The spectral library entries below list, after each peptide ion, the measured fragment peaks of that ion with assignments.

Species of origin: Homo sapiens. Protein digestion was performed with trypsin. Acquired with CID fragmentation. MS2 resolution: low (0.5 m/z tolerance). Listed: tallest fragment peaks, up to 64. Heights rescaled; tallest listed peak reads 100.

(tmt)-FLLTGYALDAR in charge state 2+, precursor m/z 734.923
mass_to_charge = 229.22 I = 5
mass_to_charge = 230.20 I = 6
mass_to_charge = 246.17 I = 35 ann = y2
mass_to_charge = 349.24 I = 4 ann = a1
mass_to_charge = 376.25 I = 6
mass_to_charge = 377.24 I = 14 ann = b1
mass_to_charge = 457.36 I = 3
mass_to_charge = 490.34 I = 14 ann = b2
mass_to_charge = 568.30 I = 4
mass_to_charge = 575.16 I = 3
mass_to_charge = 597.80 I = 4
mass_to_charge = 603.35 I = 16 ann = b3
mass_to_charge = 604.33 I = 3 ann = b3 iso1
mass_to_charge = 637.24 I = 15
mass_to_charge = 642.31 I = 5
mass_to_charge = 646.25 I = 3
mass_to_charge = 650.01 I = 3
mass_to_charge = 668.51 I = 3
mass_to_charge = 670.66 I = 2
mass_to_charge = 675.84 I = 6
mass_to_charge = 677.54 I = 4
mass_to_charge = 678.25 I = 3
mass_to_charge = 685.41 I = 4
mass_to_charge = 686.28 I = 35 ann = b4-H2O
mass_to_charge = 687.17 I = 3 ann = b4-H2O iso1
mass_to_charge = 691.23 I = 2 ann = y6-NH3
mass_to_charge = 693.42 I = 3
mass_to_charge = 704.35 I = 15 ann = b4
mass_to_charge = 708.28 I = 4 ann = y6
mass_to_charge = 710.13 I = 4
mass_to_charge = 712.94 I = 7
mass_to_charge = 714.29 I = 5
mass_to_charge = 717.16 I = 8
mass_to_charge = 718.38 I = 4
mass_to_charge = 720.41 I = 3
mass_to_charge = 721.55 I = 4
mass_to_charge = 722.94 I = 3
mass_to_charge = 723.64 I = 3
mass_to_charge = 725.93 I = 13 ann = precursor-H2O^2
mass_to_charge = 761.34 I = 6 ann = b5
mass_to_charge = 765.20 I = 9 ann = y7
mass_to_charge = 804.27 I = 4
mass_to_charge = 829.33 I = 5
mass_to_charge = 831.32 I = 3
mass_to_charge = 866.34 I = 15 ann = y8
mass_to_charge = 867.60 I = 4
mass_to_charge = 875.28 I = 4
mass_to_charge = 896.70 I = 4
mass_to_charge = 907.56 I = 5
mass_to_charge = 924.38 I = 9 ann = b6
mass_to_charge = 979.61 I = 17 ann = y9
mass_to_charge = 987.83 I = 15
mass_to_charge = 995.50 I = 10 ann = b7
mass_to_charge = 1092.60 I = 13 ann = y10
mass_to_charge = 1093.96 I = 3
mass_to_charge = 1108.59 I = 6 ann = b8
mass_to_charge = 1223.90 I = 100 ann = b9
mass_to_charge = 1239.90 I = 5
mass_to_charge = 1294.64 I = 3 ann = b10
mass_to_charge = 1310.58 I = 3
mass_to_charge = 1311.65 I = 7
mass_to_charge = 1312.58 I = 4
mass_to_charge = 1313.58 I = 5
mass_to_charge = 1314.76 I = 4
Confidence: near certain, 99%

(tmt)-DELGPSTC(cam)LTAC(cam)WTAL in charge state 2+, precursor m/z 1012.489
mass_to_charge = 376.33 I = 5
mass_to_charge = 474.18 I = 16 ann = b2
mass_to_charge = 475.24 I = 7 ann = b2 iso1
mass_to_charge = 490.40 I = 4 ann = y4
mass_to_charge = 587.29 I = 19 ann = b3
mass_to_charge = 588.31 I = 8 ann = b3 iso1
mass_to_charge = 644.16 I = 10 ann = b4
mass_to_charge = 645.30 I = 6 ann = b4 iso1
mass_to_charge = 650.19 I = 9 ann = y5
mass_to_charge = 651.19 I = 8
mass_to_charge = 679.12 I = 6
mass_to_charge = 721.32 I = 6 ann = y6
mass_to_charge = 768.50 I = 10
mass_to_charge = 798.18 I = 4
mass_to_charge = 815.67 I = 18
mass_to_charge = 822.13 I = 5
mass_to_charge = 823.25 I = 4
mass_to_charge = 828.19 I = 4 ann = b6
mass_to_charge = 829.33 I = 4
mass_to_charge = 852.07 I = 4
mass_to_charge = 861.28 I = 10
mass_to_charge = 893.63 I = 6
mass_to_charge = 894.87 I = 5
mass_to_charge = 902.93 I = 14
mass_to_charge = 911.84 I = 37
mass_to_charge = 921.57 I = 4
mass_to_charge = 928.93 I = 10
mass_to_charge = 929.75 I = 8
mass_to_charge = 930.46 I = 5
mass_to_charge = 938.51 I = 100
mass_to_charge = 947.41 I = 11
mass_to_charge = 977.79 I = 4
mass_to_charge = 986.25 I = 5
mass_to_charge = 991.38 I = 4
mass_to_charge = 992.23 I = 4
mass_to_charge = 993.17 I = 5
mass_to_charge = 995.09 I = 17
mass_to_charge = 996.18 I = 8
mass_to_charge = 1004.04 I = 8
mass_to_charge = 1089.42 I = 4 ann = b8
mass_to_charge = 1096.36 I = 7
mass_to_charge = 1114.50 I = 4
mass_to_charge = 1115.40 I = 5
mass_to_charge = 1202.36 I = 7 ann = b9
mass_to_charge = 1203.42 I = 7
mass_to_charge = 1204.32 I = 6
mass_to_charge = 1228.52 I = 4
mass_to_charge = 1303.60 I = 5 ann = b10
mass_to_charge = 1304.57 I = 11
mass_to_charge = 1305.61 I = 4
mass_to_charge = 1374.63 I = 11 ann = b11
mass_to_charge = 1375.62 I = 25
mass_to_charge = 1376.63 I = 9
mass_to_charge = 1381.62 I = 5
mass_to_charge = 1400.84 I = 6
mass_to_charge = 1437.66 I = 4 ann = y13
mass_to_charge = 1438.58 I = 11
mass_to_charge = 1439.73 I = 4
mass_to_charge = 1534.71 I = 4 ann = b12
mass_to_charge = 1535.75 I = 7
mass_to_charge = 1550.88 I = 6 ann = y14
mass_to_charge = 1551.90 I = 16
mass_to_charge = 1552.97 I = 4
mass_to_charge = 1721.75 I = 4
Confidence: near certain, 99%

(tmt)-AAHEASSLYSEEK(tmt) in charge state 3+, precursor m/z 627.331
mass_to_charge = 230.24 I = 11
mass_to_charge = 288.16 I = 8
mass_to_charge = 319.79 I = 6 ann = b4^2
mass_to_charge = 355.26 I = 13 ann = b5^2
mass_to_charge = 359.17 I = 10 ann = y1-NH3
mass_to_charge = 376.23 I = 50 ann = y1
mass_to_charge = 377.25 I = 6 ann = y1 iso1
mass_to_charge = 398.83 I = 13 ann = b6^2
mass_to_charge = 424.26 I = 16
mass_to_charge = 433.39 I = 45
mass_to_charge = 442.41 I = 24 ann = b7^2
mass_to_charge = 473.26 I = 8
mass_to_charge = 475.43 I = 8
mass_to_charge = 480.82 I = 5
mass_to_charge = 484.77 I = 11
mass_to_charge = 487.17 I = 5 ann = y2-H2O
mass_to_charge = 489.82 I = 100 ann = b8-H2O^2
mass_to_charge = 498.78 I = 40 ann = b8^2
mass_to_charge = 505.19 I = 59 ann = y2
mass_to_charge = 506.15 I = 8 ann = y2 iso1
mass_to_charge = 509.25 I = 5 ann = b3
mass_to_charge = 521.05 I = 5
mass_to_charge = 536.80 I = 24
mass_to_charge = 551.56 I = 6
mass_to_charge = 552.26 I = 7
mass_to_charge = 560.76 I = 5
mass_to_charge = 566.14 I = 14
mass_to_charge = 567.12 I = 17
mass_to_charge = 580.43 I = 81 ann = b9^2
mass_to_charge = 586.36 I = 8 ann = y8^2
mass_to_charge = 595.52 I = 33
mass_to_charge = 596.53 I = 6
mass_to_charge = 609.29 I = 34
mass_to_charge = 610.44 I = 9
mass_to_charge = 615.01 I = 44
mass_to_charge = 616.17 I = 10
mass_to_charge = 618.60 I = 58
mass_to_charge = 621.39 I = 7
mass_to_charge = 634.22 I = 26 ann = y3
mass_to_charge = 679.39 I = 32 ann = b11-H2O^2
mass_to_charge = 687.18 I = 11
mass_to_charge = 688.34 I = 37 ann = b11^2
mass_to_charge = 703.24 I = 11 ann = y4-H2O
mass_to_charge = 709.46 I = 6
mass_to_charge = 721.23 I = 81 ann = y4
mass_to_charge = 722.21 I = 16 ann = y4 iso1
mass_to_charge = 740.34 I = 6
mass_to_charge = 752.86 I = 40 ann = b12^2
mass_to_charge = 782.58 I = 6
mass_to_charge = 866.49 I = 9
mass_to_charge = 883.50 I = 7
mass_to_charge = 884.39 I = 66 ann = y5
mass_to_charge = 885.52 I = 7 ann = y5 iso1
mass_to_charge = 895.27 I = 5
mass_to_charge = 966.39 I = 9
mass_to_charge = 996.42 I = 6 ann = b8
mass_to_charge = 997.36 I = 6
mass_to_charge = 1001.58 I = 6
mass_to_charge = 1024.51 I = 5
mass_to_charge = 1072.38 I = 5
mass_to_charge = 1096.41 I = 10
mass_to_charge = 1097.44 I = 8
mass_to_charge = 1098.46 I = 8
mass_to_charge = 1099.54 I = 5
Confidence: near certain, 99%